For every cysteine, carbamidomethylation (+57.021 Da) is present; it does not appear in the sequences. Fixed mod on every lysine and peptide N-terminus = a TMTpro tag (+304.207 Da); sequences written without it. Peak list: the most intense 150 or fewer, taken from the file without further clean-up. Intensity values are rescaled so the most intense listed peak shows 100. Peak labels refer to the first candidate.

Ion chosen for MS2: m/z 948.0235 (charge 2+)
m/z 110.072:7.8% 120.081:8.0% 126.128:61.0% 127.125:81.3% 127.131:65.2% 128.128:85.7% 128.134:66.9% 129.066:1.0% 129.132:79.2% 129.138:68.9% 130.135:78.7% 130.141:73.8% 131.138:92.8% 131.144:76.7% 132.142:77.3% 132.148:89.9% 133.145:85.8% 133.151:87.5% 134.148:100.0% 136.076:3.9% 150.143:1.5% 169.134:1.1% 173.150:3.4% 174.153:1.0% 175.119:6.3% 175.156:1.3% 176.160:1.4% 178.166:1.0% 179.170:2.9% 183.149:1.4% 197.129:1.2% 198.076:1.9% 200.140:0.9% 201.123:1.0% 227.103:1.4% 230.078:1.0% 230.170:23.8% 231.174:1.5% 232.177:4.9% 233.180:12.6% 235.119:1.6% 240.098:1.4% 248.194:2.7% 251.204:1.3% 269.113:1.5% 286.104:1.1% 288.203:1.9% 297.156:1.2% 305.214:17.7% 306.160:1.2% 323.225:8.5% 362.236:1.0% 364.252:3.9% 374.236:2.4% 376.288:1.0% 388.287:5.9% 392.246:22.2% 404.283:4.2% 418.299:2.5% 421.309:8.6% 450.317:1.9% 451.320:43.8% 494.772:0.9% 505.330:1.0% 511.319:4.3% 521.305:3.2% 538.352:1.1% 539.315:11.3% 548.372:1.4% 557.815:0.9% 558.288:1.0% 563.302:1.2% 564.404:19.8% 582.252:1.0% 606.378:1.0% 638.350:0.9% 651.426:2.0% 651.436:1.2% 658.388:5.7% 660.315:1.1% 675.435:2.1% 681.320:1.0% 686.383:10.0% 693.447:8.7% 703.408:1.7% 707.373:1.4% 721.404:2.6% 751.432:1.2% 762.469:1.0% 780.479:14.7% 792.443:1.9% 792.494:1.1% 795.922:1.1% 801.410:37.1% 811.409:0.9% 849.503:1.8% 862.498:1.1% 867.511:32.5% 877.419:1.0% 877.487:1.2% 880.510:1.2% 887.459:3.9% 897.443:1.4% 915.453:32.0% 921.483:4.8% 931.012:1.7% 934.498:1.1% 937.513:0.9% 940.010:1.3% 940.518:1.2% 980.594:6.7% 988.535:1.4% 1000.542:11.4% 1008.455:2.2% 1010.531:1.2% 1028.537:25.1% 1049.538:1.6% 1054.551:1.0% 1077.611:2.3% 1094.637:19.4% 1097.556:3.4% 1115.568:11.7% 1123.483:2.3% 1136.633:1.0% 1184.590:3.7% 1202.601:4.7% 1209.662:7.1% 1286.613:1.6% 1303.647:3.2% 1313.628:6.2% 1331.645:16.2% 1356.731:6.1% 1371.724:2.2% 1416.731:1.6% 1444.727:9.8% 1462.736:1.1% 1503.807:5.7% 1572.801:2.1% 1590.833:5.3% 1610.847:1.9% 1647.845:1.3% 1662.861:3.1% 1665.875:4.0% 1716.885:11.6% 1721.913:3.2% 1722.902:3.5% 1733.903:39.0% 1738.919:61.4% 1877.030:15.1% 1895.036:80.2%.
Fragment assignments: tag reporter at 134.148, tag reporter at 131.138, tag reporter at 132.148, tag reporter at 133.151, tag reporter at 133.145, tag reporter at 128.128, tag reporter at 127.125, prec at 1895.036, tag reporter at 129.132, tag reporter at 130.135, tag reporter at 132.142, tag reporter at 131.144, tag reporter at 130.141, tag reporter at 129.138, tag reporter at 128.134, tag reporter at 127.131, tag reporter at 126.128, y1 at 451.320, b4 at 801.410, y5 at 867.511, b5 at 915.453, b6 at 1028.537, b1 at 392.246, y2 at 564.404, y7 at 1094.637, cleaved tag at 305.214, b9 at 1331.645, y4 at 780.479, b7 at 1115.568, a6 at 1000.542, b2 at 539.315, b3 at 686.383, b10 at 1444.727, y3 at 693.447, Imm-F at 120.081, y8 at 1209.662, y6 at 980.594, b9-H2O at 1313.628, y9 at 1356.731, a3 at 658.388, y10 at 1503.807, b8 at 1202.601, a2 at 511.319, a1 at 364.252, a5 at 887.459, b8-H2O at 1184.590, b7-H2O at 1097.556, b2-H2O at 521.305, a9 at 1303.647, y7-NH3 at 1077.611, y3-H2O at 675.435, y5-H2O at 849.503, a10 at 1416.731, b5-H2O at 897.443, b6-H2O at 1010.531, internal-DN at 230.078, internal-IS at 201.123, y4-H2O at 762.469
Rank 1: SFFDNISSELK (99%)
Monoisotopic mass: 1894.0333 Da; Share of listed intensity explained: 84%; Bond coverage: 10 of 10; Protein: Protein LSM14 homolog B isoform X1 (LSM14B, A0A9F2RCG8); Residues: 237-247; Taxon: Python bivittatus; Observed mass: 1894.032 Da

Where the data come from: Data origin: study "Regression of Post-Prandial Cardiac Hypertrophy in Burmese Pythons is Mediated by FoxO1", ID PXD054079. Taxonomy: Python bivittatus. Conditions of this sample: material: heart ventricle tissue; mixed: pooled feeding timepoints (TMT multiplex). Protein digestion was performed with trypsin. Data acquired on Q Exactive HF-X. Processing: isotope clusters collapsed and converted to charge 1; other peaks left as measured.